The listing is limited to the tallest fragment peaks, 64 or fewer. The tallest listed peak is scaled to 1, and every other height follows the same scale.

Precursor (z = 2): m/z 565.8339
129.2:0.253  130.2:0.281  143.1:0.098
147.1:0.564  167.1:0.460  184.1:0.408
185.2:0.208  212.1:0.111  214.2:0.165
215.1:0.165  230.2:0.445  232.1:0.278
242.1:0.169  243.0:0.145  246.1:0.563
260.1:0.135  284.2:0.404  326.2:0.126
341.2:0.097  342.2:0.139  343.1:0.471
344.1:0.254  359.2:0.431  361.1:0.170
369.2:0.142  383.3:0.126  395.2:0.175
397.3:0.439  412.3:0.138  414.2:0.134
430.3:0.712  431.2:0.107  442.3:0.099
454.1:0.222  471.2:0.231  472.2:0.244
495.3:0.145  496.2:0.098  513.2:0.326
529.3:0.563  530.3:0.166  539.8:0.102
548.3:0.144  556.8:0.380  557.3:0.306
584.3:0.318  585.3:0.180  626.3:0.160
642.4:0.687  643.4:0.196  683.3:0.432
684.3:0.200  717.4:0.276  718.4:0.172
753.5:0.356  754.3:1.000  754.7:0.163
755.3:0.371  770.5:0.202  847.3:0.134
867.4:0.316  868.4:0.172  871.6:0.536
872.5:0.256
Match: QMTQLVAIVK, confident, 99%
Error: +0.3 ppm | Matched intensity: 50% | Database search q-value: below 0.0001 | Source protein: Response regulator receiver protein (Tery_3494, Q10YU0) | Neutral mass: 1129.653 Da
Peak assignments:
y4: 430.3
y6: 642.4
y1: 147.1
y5: 529.3
y2: 246.1
y8: 871.6
b3-H2O: 343.1
b6-H2O: 683.3
y3: 359.2
p-H2O++: 556.8
b5-H2O: 584.3
b8-H2O: 867.4
a2: 232.1
y8 isotope: 872.5
y1-H2O: 129.2
b4-NH3: 472.2
b4-H2O: 471.2
y7: 770.5
y6 isotope: 643.4
b3: 361.1
b2-H2O: 242.1
y5 isotope: 530.3
y3-NH3: 342.2
y4-H2O: 412.3
b2: 260.1
y4 isotope: 431.2
y3-H2O: 341.2

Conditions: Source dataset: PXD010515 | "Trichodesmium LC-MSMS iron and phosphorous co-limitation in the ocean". The biological source of the sample is Trichodesmium erythraeum IMS101. Experimental condition: strain: IMS101. Digestion enzyme: trypsin. The data come from Orbitrap Fusion. Fragment m/z values are accurate only to about 0.5.